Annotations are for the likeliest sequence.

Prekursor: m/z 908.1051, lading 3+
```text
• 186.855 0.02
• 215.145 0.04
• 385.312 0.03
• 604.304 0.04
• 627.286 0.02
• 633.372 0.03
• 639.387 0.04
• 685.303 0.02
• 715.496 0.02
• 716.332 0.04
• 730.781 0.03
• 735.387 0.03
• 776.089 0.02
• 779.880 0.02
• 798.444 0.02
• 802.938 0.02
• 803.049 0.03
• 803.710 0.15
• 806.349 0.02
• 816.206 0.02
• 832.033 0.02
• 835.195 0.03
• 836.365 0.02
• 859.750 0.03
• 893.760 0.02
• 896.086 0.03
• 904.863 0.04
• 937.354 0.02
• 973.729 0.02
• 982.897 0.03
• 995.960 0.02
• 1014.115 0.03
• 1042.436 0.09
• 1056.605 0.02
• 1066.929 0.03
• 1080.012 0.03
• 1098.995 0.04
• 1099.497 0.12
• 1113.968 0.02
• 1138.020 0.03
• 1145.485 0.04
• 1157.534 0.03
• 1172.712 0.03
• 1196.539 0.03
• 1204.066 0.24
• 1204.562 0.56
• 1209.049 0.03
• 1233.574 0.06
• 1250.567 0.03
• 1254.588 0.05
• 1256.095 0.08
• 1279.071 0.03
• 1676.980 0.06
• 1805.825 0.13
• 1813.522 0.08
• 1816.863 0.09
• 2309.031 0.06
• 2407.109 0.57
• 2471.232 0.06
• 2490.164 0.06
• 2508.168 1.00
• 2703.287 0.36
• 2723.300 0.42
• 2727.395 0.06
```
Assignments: 1250.567 = y11+; 1098.995 = y18++; 2407.109 = y20+; 1204.066 = y20++; 803.049 = y20+++; 2508.168 = y21+; 1254.588 = y21++; 1080.012 = b19++; 2490.164 = y21-H2O+; 1209.049 = b21-H2O++; 1204.562 = y20++ isotope
Shortlist:
* TLTPIIQEYFEHGDTNEVAEM(+15.99)LR (prob. 0.90)
Theoretical neutral mass: 2721.2956 Da
Error: -0.8 ppm
Backbone bonds with an ion: 5 of 22
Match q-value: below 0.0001
Protein's organism: Homo sapiens
Order not fixed by the main ion series: T1-L2, P4-I5, I6-H12, G13-A19, E20-R23

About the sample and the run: Sample origin: Homo sapiens. Conditions of this sample: material: esophageal biopsy. Digestion was done with trypsin. Measured on timsTOF Pro 2.